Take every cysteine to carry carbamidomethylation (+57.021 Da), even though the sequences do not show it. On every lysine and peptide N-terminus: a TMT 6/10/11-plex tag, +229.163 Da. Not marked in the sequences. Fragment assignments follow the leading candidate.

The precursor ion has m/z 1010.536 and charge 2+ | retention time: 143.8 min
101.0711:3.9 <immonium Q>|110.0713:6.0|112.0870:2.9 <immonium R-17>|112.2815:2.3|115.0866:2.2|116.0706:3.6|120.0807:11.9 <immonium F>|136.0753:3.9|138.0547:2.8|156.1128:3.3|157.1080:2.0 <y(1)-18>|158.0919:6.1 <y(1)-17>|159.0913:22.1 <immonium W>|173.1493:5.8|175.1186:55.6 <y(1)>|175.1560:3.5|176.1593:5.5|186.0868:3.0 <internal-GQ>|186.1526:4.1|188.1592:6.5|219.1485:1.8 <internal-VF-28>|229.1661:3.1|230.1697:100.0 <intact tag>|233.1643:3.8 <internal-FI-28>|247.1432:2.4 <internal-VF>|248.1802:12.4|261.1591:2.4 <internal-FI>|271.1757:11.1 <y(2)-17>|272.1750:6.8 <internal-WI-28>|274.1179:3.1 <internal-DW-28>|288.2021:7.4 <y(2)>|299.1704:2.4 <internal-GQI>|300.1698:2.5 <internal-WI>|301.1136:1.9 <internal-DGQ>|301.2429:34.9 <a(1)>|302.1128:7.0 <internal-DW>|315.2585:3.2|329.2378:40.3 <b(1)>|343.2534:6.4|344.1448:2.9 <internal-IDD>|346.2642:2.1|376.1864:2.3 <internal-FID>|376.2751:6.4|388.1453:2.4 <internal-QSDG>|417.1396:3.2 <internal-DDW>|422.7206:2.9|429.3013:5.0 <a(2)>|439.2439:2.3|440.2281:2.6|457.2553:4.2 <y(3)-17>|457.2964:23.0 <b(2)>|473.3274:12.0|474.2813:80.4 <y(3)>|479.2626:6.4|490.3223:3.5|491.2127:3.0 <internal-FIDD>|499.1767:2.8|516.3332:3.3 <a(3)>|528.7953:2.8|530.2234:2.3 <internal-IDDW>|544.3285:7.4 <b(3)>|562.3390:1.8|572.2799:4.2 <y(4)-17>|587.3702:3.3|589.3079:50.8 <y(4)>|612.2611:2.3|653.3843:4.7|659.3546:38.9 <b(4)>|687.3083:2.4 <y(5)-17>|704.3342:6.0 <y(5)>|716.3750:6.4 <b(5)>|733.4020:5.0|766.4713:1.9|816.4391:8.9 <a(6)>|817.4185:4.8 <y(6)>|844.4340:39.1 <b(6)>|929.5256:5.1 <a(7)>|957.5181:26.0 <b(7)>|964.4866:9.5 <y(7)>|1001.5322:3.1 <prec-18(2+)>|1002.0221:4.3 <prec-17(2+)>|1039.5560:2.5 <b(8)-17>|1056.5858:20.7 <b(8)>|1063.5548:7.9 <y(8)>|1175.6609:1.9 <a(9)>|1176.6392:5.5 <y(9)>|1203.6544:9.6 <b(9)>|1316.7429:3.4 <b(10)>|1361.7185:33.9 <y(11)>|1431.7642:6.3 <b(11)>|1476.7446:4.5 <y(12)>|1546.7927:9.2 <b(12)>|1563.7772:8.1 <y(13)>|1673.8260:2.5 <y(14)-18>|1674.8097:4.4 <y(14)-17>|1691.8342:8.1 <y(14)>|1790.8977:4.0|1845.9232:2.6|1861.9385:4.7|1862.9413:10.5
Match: VQSDGQIVFIDDWIR - 99%
Chemical formula: C89[13C]4H143N22[15N]O27 | Calculated monoisotopic mass: 2019.0628 Da | Intensity explained: 84% | Bond coverage: 14 of 14 | Protein match: ATP-dependent RNA helicase A (Dhx9, O70133) | Protein's organism: Mus musculus | Stretches of unproven order: none

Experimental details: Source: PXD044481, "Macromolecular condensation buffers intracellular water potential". The sample material stems from Mus musculus. The sample: material: primary lung fibroblasts; tmt channels: control, hypoosmotic, hyperosmotic, low temperature, high temperature (duplicates) mixed in one run. Proteolysis was carried out with trypsin. Peptides were fragmented with HCD and the spectra were recorded on Q Exactive.